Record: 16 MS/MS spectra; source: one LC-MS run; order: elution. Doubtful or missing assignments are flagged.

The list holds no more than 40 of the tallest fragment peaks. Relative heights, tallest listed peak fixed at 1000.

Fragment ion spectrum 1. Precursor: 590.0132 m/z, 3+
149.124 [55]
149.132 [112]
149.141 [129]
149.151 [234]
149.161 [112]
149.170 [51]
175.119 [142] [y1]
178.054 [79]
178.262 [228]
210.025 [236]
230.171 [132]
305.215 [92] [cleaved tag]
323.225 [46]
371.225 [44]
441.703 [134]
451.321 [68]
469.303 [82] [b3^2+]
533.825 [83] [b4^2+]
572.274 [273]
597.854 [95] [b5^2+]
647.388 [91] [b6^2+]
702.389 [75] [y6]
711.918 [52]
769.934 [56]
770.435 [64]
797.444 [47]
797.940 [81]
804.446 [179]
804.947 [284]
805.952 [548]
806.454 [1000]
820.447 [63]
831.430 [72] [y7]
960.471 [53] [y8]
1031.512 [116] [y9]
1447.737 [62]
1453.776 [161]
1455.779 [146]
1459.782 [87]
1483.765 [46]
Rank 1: [TMTpro]-K[TMTpro]AEEQVQATR
Certainty: 0.90
Alternative assignments: nothing close
Calculated monoisotopic mass: 1767.0136 Da; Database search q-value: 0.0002; Precursor neutral mass: 1767.018 Da

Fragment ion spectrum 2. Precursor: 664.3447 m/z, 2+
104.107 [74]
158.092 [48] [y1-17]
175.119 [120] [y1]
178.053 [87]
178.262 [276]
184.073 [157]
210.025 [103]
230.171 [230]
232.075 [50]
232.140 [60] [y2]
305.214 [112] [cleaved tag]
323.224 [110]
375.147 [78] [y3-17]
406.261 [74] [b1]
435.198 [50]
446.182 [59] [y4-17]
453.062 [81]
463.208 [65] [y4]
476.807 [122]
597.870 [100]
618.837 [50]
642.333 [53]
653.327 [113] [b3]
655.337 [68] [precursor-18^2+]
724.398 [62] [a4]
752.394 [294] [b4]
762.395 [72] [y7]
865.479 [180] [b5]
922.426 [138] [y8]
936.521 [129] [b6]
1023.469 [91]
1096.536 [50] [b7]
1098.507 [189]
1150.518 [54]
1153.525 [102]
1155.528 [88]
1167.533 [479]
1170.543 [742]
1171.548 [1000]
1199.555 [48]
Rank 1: [TMTpro]-TC[Carbamidomethyl]SVIAC[Carbamidomethyl]GR
Certainty: 0.99
Alternative assignments: nothing close
Calculated monoisotopic mass: 1326.6709 Da; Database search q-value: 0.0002; Precursor neutral mass: 1326.675 Da

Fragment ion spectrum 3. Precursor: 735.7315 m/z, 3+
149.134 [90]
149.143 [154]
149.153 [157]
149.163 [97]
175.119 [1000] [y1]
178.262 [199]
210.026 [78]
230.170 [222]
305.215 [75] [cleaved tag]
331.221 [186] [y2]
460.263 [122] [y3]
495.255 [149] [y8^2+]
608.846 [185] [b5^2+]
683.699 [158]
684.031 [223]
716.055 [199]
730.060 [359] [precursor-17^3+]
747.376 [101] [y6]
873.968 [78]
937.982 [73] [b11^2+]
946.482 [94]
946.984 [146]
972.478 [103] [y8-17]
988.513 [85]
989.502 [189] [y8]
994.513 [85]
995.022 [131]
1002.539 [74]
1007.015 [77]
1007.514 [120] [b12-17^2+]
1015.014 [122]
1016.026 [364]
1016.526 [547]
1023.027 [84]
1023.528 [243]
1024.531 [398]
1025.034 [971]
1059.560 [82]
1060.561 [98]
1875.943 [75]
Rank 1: [TMTpro]-SYNK[TMTpro]DLESAEERR
Certainty: 0.90
Alternative assignments: nothing close
Calculated monoisotopic mass: 2204.1683 Da; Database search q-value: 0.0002; Precursor neutral mass: 2204.173 Da

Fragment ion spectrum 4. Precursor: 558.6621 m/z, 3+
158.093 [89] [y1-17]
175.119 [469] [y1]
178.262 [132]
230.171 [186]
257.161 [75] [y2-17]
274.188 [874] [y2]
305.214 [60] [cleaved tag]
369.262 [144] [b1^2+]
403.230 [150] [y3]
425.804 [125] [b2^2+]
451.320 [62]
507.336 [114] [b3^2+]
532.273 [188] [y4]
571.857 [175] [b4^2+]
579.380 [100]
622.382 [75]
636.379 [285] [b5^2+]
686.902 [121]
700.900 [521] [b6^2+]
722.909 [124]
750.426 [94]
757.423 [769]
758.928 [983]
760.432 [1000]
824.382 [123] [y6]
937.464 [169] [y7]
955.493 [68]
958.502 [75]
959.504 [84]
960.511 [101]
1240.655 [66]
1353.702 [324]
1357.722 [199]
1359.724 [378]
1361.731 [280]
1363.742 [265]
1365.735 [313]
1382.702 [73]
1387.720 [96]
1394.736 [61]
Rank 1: [TMTpro]-K[TMTpro]IYEEEVR
Certainty: 0.99
Alternative assignments: nothing close
Calculated monoisotopic mass: 1672.9645 Da; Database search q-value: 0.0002; Precursor neutral mass: 1672.964 Da

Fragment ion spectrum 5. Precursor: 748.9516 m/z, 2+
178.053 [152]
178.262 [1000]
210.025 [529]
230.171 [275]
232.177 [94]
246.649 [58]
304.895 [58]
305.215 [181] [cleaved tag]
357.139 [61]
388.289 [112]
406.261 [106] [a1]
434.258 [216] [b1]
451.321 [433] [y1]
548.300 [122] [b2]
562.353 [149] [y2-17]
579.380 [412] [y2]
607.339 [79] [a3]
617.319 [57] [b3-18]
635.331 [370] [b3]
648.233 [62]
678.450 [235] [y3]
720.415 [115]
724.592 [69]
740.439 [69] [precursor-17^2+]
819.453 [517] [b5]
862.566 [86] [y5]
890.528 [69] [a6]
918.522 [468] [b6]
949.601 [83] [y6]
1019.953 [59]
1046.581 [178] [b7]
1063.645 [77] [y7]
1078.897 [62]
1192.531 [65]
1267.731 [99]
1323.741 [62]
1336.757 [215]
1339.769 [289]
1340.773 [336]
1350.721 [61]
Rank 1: [TMTpro]-ENSIAVQK[TMTpro]
Certainty: 0.99
Alternative assignments: nothing close
Calculated monoisotopic mass: 1495.8855 Da; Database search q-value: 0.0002; Precursor neutral mass: 1495.889 Da

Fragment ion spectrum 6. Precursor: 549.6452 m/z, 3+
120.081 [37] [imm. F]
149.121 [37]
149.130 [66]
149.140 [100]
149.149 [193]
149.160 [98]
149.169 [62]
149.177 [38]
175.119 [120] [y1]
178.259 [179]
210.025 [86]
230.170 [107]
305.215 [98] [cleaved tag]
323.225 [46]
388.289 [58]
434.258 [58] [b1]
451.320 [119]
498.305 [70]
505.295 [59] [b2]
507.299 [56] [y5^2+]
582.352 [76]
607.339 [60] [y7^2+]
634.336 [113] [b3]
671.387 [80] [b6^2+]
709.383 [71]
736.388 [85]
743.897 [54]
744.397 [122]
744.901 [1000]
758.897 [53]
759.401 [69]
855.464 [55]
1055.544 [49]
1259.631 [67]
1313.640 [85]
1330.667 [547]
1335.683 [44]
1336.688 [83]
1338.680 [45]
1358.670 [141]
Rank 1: [TMTpro]-EAEFQK[TMTpro]MR
Certainty: 0.90
Alternative assignments: nothing close
Calculated monoisotopic mass: 1645.9107 Da; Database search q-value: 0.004; Precursor neutral mass: 1645.914 Da

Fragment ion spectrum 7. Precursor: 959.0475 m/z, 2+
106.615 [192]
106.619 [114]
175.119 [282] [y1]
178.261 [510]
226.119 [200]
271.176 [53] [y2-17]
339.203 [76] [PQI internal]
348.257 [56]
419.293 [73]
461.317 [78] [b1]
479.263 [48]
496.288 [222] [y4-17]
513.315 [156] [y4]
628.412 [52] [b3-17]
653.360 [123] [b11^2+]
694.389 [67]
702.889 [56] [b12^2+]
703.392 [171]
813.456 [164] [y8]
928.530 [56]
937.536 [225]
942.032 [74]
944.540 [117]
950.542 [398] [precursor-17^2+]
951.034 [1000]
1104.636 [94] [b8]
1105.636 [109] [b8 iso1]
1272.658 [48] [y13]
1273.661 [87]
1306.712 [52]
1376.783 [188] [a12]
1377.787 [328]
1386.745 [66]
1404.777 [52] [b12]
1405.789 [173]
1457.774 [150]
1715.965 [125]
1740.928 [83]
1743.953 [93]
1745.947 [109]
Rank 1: [TMTpro]-RAIASATEGGSVPQIR
Certainty: 0.90
Alternative assignments: nothing close
Calculated monoisotopic mass: 1916.0764 Da; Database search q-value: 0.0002; Precursor neutral mass: 1916.080 Da

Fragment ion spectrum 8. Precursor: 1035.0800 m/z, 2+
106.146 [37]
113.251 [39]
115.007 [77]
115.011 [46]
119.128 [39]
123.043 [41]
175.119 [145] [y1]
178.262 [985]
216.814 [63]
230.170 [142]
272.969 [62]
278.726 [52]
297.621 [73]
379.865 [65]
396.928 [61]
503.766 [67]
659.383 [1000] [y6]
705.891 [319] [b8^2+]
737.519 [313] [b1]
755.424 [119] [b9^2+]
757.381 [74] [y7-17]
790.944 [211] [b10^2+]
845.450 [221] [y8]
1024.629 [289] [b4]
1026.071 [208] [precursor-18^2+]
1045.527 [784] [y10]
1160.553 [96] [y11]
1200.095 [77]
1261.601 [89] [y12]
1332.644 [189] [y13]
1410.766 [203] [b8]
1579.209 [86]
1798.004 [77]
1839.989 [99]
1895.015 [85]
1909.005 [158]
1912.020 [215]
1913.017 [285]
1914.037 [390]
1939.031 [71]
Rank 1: [TMTpro]-K[TMTpro]ATDAEADVASLNR
Certainty: 0.99
Alternative assignments: nothing close
Calculated monoisotopic mass: 2068.1410 Da; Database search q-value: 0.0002; Precursor neutral mass: 2068.145 Da

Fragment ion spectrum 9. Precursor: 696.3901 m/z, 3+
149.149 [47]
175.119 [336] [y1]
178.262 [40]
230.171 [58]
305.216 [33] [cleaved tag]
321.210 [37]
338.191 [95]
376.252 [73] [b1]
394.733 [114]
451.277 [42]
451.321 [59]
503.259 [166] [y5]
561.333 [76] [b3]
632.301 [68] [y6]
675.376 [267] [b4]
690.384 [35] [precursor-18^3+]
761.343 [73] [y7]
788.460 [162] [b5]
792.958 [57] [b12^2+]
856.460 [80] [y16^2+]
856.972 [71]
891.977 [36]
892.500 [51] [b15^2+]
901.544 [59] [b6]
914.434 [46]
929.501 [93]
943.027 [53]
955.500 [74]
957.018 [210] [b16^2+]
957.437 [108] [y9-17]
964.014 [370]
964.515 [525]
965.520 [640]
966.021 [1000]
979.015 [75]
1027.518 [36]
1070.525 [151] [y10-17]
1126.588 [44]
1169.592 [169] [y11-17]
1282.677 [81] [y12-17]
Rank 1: [TMTpro]-AANNLIVLGREEAGAER
Certainty: 0.99
Alternative assignments: nothing close
Calculated monoisotopic mass: 2086.1456 Da; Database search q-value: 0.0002; Precursor neutral mass: 2086.148 Da

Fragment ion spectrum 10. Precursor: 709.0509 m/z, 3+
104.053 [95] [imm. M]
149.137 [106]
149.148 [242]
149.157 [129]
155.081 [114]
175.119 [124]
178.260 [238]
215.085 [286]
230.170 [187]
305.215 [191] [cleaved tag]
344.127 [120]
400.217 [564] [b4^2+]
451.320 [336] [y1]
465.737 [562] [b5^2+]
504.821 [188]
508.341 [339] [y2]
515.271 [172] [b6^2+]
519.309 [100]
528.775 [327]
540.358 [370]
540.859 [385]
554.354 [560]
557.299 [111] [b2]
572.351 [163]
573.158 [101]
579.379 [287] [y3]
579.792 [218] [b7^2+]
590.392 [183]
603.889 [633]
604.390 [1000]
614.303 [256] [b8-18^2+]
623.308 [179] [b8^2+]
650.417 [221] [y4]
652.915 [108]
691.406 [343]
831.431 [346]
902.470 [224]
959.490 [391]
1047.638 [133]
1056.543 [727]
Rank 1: [TMTpro]-DHIEMVESMVAAGK[TMTpro]
Certainty: 0.99
Alternative assignments: nothing close
Calculated monoisotopic mass: 2124.1204 Da; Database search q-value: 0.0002; Precursor neutral mass: 2124.131 Da

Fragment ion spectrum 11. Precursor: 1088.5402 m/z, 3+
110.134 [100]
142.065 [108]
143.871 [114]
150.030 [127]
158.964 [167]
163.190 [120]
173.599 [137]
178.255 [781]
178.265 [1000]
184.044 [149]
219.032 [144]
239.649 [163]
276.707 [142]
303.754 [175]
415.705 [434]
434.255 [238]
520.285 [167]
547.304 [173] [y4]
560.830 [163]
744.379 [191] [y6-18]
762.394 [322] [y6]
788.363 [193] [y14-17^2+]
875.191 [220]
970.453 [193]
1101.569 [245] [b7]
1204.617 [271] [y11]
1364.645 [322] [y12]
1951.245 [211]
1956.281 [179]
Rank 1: [TMTpro]-SYQM[Oxidation]ASISSPSLVVEC[Carbamidomethyl]GGQTVQSC[Carbamidomethyl]VIR
Certainty: 0.60
Alternative assignments: nothing close
Precursor neutral mass: 3262.599 Da

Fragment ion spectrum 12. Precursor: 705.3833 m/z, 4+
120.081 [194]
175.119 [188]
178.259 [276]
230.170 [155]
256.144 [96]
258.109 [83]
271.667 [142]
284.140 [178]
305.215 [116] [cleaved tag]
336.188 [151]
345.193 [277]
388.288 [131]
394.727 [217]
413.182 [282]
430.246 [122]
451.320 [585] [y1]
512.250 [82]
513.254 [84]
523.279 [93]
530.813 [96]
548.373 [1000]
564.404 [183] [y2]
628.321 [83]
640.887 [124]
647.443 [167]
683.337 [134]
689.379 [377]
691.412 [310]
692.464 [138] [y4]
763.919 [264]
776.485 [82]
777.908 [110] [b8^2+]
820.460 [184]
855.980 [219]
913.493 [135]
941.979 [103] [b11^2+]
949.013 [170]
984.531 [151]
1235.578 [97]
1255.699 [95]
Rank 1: [TMTpro]-MAEQDNK[TMTpro]EAQEMIGALK[TMTpro]
Certainty: 0.90
Alternative assignments: nothing close
Calculated monoisotopic mass: 2817.5186 Da; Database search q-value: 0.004; Precursor neutral mass: 2817.504 Da

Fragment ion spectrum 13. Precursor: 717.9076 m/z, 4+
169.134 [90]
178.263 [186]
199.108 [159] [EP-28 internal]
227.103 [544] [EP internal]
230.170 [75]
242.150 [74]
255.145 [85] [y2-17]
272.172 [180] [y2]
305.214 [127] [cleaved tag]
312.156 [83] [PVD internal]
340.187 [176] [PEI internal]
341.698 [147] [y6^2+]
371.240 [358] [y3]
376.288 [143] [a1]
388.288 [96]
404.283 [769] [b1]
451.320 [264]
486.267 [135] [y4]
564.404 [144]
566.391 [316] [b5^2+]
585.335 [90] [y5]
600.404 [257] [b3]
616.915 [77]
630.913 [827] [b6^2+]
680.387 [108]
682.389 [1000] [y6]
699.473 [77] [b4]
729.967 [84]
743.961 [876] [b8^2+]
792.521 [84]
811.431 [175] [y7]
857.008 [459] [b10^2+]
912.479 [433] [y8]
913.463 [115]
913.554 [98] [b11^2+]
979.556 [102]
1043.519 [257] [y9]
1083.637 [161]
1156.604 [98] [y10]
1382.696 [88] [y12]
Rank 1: [TMTpro]-VPVVK[TMTpro]EPEPEIMTEPVDVPR
Certainty: 0.99
Alternative assignments: nothing close
Calculated monoisotopic mass: 2867.5964 Da; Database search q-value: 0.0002; Precursor neutral mass: 2867.601 Da

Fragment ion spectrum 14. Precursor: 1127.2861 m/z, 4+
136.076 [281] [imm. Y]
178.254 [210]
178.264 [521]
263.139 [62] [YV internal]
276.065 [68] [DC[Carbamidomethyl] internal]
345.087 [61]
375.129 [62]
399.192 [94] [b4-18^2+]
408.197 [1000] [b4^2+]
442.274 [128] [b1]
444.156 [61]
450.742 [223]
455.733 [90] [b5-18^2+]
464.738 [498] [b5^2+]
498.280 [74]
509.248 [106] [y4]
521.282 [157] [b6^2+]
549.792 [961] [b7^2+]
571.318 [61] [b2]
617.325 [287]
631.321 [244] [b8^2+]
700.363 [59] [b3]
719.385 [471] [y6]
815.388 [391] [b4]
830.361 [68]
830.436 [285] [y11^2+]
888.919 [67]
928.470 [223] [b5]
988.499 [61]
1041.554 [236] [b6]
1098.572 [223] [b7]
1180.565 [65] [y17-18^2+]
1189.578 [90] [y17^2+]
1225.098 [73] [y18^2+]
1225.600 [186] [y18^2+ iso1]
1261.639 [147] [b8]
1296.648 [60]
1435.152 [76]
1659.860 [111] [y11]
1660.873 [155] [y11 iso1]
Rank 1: [TMTpro]-HEEDLLGYYVDC[Carbamidomethyl]C[Carbamidomethyl]VAGTNMWEPC[Carbamidomethyl]NHK[TMTpro]PIGYNR
Certainty: 0.90
Alternative assignments: nothing close
Calculated monoisotopic mass: 4505.0947 Da; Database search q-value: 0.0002; Precursor neutral mass: 4505.115 Da

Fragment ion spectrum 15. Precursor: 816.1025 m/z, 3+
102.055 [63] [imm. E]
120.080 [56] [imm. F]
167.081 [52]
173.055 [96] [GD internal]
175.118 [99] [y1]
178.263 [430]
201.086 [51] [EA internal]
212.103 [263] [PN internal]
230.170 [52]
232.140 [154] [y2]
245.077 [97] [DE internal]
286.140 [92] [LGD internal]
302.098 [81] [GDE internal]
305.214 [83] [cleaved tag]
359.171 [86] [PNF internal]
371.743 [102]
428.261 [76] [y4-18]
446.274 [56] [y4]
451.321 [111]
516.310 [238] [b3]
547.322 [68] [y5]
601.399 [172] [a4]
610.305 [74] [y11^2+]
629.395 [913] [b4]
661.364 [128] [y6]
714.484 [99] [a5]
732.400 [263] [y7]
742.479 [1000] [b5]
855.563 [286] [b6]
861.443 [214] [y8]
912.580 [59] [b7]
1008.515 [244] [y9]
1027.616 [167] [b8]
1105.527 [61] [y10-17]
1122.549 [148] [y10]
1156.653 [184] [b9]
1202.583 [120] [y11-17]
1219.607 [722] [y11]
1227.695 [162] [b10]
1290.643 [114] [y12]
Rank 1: [TMTpro]-PGGLLLGDEAPNFEANTTIGR
Certainty: 0.99
Alternative assignments: nothing close
Calculated monoisotopic mass: 2445.2824 Da; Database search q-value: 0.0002; Precursor neutral mass: 2445.286 Da

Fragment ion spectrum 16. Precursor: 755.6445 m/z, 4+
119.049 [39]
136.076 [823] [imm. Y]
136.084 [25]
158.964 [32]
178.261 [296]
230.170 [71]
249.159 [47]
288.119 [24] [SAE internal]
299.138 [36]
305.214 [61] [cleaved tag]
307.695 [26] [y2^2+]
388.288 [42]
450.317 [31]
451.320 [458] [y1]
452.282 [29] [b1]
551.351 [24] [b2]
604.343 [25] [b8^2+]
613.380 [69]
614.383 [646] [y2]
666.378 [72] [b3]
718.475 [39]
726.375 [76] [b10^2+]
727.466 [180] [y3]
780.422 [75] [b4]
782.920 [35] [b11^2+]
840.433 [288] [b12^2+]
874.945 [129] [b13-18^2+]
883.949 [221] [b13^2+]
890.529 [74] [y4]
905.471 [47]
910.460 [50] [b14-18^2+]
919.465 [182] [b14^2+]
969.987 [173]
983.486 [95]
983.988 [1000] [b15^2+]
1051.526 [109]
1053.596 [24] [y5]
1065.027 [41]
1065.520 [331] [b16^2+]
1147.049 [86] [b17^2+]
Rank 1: [TMTpro]-FVDNIASREDLDSAEYYLYK[TMTpro]
Certainty: 0.99
Alternative assignments: nothing close
Calculated monoisotopic mass: 3018.5472 Da; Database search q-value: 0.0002; Precursor neutral mass: 3018.549 Da

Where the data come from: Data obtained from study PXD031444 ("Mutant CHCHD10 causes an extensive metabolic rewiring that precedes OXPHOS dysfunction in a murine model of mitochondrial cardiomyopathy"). The sample was obtained from Mus musculus. Conditions of this sample: material: heart. Protease used: trypsin. MS/MS on Orbitrap Fusion Lumos, fragmentation by HCD.